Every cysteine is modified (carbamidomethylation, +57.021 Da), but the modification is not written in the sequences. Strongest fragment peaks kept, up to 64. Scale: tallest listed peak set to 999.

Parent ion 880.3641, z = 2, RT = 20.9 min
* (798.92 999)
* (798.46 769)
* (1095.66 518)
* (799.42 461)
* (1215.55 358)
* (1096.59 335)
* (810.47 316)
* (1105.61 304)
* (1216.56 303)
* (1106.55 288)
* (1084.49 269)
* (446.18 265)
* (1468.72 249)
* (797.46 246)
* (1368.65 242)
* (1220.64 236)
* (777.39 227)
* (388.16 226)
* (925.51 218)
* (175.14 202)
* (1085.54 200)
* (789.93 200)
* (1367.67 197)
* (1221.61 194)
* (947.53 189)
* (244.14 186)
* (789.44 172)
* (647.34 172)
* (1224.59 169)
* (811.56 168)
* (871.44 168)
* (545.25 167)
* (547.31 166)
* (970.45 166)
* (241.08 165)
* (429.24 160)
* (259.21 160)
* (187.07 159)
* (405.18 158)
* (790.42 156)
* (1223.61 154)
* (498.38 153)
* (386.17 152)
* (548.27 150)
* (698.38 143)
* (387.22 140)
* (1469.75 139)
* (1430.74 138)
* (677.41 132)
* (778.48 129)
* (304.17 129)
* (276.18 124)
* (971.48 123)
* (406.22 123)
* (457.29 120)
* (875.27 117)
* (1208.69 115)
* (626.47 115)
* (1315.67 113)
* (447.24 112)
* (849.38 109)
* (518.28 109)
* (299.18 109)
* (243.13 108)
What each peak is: 276.18 (y2 +EK) | 405.18 (y3 +E) | 518.28 (y4 +I) | 647.34 (y5 +E) | 810.47 (y6 +Y) | 970.45 (y7 +C) | 1084.49 (y8 +N) | 1215.55 (y9 +M) | 446.18 (b4) | 545.25 (b5 +V) | 259.21 (y2-NH3) | 388.16 (y3-NH3) | 429.24 (b4-NH3) | 175.14 (a2) | 871.44 (precursor-H2O^2+) | 811.56 (y6 isotope) | 971.48 (y7 isotope) | 1085.54 (y8 isotope) | 1216.56 (y9 isotope)
Candidate sequences:
1. DSQDVMNCYEIEEK (0.99)
Mods: only the fixed ones
Monoisotopic mass: 1758.7077 Da
Explained intensity: 28%
Cleavages seen: 9 of 13
Species: Nitrosopumilus maritimus
Residues the ladder does not order: D1-D4, E13-K14

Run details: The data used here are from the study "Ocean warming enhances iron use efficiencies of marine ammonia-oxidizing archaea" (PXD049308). Derived from Nitrosopumilus maritimus SCM1. Mid-exponential cells; proteins extracted by modified bead-beating method, trypsin digested; LC-MS/MS on Dionex nanoLC coupled to Thermo Orbitrap Fusion. Proteins were proteolysed with trypsin. Spectra were acquired on Orbitrap Fusion. Low-resolution MS/MS; allow 0.5 m/z on fragment masses.